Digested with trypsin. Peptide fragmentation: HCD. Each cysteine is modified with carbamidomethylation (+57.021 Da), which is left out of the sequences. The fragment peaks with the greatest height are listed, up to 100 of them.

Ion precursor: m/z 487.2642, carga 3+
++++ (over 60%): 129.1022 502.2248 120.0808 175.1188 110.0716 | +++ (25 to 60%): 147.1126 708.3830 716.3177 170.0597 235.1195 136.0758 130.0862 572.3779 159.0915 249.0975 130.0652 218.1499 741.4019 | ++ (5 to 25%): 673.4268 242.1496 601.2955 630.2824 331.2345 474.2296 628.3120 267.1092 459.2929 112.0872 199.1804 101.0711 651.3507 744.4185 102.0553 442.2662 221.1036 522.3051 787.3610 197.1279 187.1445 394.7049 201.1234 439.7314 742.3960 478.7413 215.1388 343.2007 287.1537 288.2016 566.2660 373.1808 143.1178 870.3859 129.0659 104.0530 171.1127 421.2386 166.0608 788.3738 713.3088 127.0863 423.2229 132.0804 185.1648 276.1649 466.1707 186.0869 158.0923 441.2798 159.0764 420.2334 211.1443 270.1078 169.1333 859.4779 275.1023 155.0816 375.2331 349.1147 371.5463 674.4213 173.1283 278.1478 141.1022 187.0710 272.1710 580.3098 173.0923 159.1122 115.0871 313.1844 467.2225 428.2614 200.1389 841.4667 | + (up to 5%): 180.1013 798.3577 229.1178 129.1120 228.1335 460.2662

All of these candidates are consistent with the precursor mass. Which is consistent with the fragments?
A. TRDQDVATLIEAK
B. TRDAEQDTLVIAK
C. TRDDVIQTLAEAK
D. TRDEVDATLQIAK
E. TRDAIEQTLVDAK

D

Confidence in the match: 99%
Labelled peaks:
101.0711 → immonium Q
102.0553 → immonium E
112.0872 → immonium R-NH3
129.1022 → y1-H2O
129.1120 → immonium R
130.0862 → y1-NH3
147.1126 → y1
200.1389 → y2-H2O
201.1234 → y2-NH3
218.1499 → y2
313.1844 → int. QIA
331.2345 → y3
343.2007 → int. TLQ
373.1808 → b3
421.2386 → y8-H2O²⁺
441.2798 → y4-H2O
442.2662 → y4-NH3
459.2929 → y4
474.2296 → a4
502.2248 → b4
572.3779 → y5
601.2955 → b5
673.4268 → y6
716.3177 → b6
787.3610 → b7
841.4667 → y8-H2O
859.4779 → y8
870.3859 → b8-H2O